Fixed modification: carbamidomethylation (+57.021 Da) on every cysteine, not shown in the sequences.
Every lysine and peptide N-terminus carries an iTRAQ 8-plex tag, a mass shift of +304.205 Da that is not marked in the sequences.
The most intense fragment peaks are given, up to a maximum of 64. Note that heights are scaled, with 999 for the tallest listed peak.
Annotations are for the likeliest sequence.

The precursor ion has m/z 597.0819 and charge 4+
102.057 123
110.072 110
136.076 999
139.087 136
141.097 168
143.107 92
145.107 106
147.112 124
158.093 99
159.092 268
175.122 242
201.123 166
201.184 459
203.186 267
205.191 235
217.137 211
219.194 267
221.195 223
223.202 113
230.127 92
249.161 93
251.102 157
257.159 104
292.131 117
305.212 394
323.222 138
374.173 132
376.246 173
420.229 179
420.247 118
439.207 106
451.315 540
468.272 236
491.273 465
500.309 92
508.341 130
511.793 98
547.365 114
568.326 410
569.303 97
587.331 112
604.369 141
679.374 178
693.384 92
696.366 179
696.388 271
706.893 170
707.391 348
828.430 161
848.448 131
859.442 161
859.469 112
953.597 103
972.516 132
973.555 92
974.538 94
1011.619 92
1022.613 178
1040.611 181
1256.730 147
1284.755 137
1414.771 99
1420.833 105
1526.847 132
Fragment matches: 175.122: y1 +R; 568.326: y4 +FFV; 696.388: y5 +Q; 859.442: y6 +Y; 972.516: y7 +L; 420.247: b1 +D; 953.597: b3 +KT; 1040.611: b4 +S; 1284.755: b6 +PF; 707.391: b7++ +E; 1526.847: b8 +L; 158.093: y1-NH3; 257.159: y2-NH3; 1022.613: b4-H2O; 974.538: b11-NH3++; 374.173: int. PFE; 102.057: Imm-E; 136.076: Imm-Y; 305.212: intact tag
Hits: {"DKTSPFELYQFFVR": 0.99}
Monoisotopic mass: 2384.2990 Da | Precursor mass error: -0.2 ppm | Explained intensity: 37% | Protein: Tyrosine--tRNA ligase (YARS2, A0ABI7Y5A3) | Taxon: Felis catus | Precursor neutral mass: 2384.298 Da | Order taken from the database: K2-T3, P5-F6, F11-V13

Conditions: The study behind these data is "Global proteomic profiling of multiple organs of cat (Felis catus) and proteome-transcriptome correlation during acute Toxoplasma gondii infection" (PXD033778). Sample source (organism): Felis catus. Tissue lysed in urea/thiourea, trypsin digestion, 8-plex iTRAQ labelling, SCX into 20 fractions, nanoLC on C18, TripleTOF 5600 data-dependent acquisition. Sample conditions: time: 7 days post-infection. Peptides were generated by digestion with trypsin. The peptides were measured on TripleTOF 5600.